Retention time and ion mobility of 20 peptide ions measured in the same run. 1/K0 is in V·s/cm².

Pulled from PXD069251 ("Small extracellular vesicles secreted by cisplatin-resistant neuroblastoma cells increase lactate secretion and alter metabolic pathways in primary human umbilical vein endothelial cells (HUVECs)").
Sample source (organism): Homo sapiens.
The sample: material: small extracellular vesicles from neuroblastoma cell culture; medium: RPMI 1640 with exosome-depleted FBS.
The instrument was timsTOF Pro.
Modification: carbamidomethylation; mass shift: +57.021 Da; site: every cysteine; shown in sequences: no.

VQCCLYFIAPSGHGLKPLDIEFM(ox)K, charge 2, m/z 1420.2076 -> 1/K0 1.358, RT 43.7 min
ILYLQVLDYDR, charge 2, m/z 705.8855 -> 1/K0 0.977, RT 45.9 min
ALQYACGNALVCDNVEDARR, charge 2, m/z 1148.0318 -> 1/K0 1.225, RT 26.7 min
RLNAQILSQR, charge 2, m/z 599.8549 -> 1/K0 0.923, RT 16.9 min
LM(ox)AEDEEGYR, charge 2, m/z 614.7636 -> 1/K0 0.889, RT 13.5 min
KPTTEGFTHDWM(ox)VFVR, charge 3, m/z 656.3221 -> 1/K0 0.931, RT 33.4 min
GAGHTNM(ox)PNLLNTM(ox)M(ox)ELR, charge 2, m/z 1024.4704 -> 1/K0 1.133, RT 23.4 min
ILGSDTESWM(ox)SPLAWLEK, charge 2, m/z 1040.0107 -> 1/K0 1.147, RT 55.0 min
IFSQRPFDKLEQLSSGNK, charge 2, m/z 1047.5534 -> 1/K0 1.181, RT 30.4 min
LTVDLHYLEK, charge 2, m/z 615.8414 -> 1/K0 0.960, RT 31.9 min
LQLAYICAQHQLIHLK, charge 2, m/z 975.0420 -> 1/K0 1.252, RT 34.3 min
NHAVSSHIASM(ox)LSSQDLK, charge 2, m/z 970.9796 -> 1/K0 1.168, RT 18.0 min
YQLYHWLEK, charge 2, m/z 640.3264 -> 1/K0 0.930, RT 30.7 min
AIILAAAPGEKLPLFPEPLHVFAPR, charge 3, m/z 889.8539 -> 1/K0 1.121, RT 51.1 min
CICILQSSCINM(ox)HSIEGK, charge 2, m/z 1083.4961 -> 1/K0 1.265, RT 29.8 min
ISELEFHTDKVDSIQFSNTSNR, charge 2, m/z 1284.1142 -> 1/K0 1.252, RT 31.1 min
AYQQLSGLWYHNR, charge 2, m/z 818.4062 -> 1/K0 1.070, RT 29.5 min
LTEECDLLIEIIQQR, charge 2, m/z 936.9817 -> 1/K0 1.124, RT 53.2 min
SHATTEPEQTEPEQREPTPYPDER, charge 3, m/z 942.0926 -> 1/K0 0.947, RT 15.0 min
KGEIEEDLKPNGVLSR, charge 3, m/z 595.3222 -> 1/K0 0.836, RT 22.2 min